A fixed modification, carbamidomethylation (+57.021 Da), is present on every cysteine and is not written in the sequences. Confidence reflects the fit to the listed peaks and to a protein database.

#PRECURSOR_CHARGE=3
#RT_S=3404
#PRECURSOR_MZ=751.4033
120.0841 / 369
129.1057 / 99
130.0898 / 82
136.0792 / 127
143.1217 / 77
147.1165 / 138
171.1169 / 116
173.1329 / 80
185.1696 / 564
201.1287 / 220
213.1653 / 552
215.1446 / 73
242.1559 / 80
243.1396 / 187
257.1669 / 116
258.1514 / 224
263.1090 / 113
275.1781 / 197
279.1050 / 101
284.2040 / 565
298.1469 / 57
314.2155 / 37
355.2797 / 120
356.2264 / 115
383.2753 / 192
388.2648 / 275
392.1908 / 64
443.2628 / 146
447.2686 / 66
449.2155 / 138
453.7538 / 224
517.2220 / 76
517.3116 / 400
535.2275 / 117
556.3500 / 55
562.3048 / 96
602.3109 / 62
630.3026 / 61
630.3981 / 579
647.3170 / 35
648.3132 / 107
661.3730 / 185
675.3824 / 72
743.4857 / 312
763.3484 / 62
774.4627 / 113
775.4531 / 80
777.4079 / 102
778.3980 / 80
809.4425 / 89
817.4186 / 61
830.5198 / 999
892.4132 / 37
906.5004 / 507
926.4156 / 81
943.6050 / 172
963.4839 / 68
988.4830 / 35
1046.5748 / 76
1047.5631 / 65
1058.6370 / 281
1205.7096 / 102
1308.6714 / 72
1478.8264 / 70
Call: VIAVYDLGGGTFDISILEIQK isolated at M+1, probability 0.40; else VIAVYDLGGGTFDISILEIQ[+0.9840]K, probability 0.15
Precursor neutral mass: 2251.188 Da (M+1 peak)
Fragment ions under the best match:
mz,ion
1308.6714,b13

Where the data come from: Taxonomy: Homo sapiens. Digestion of the proteins employed trypsin. Ion dissociation was performed by HCD.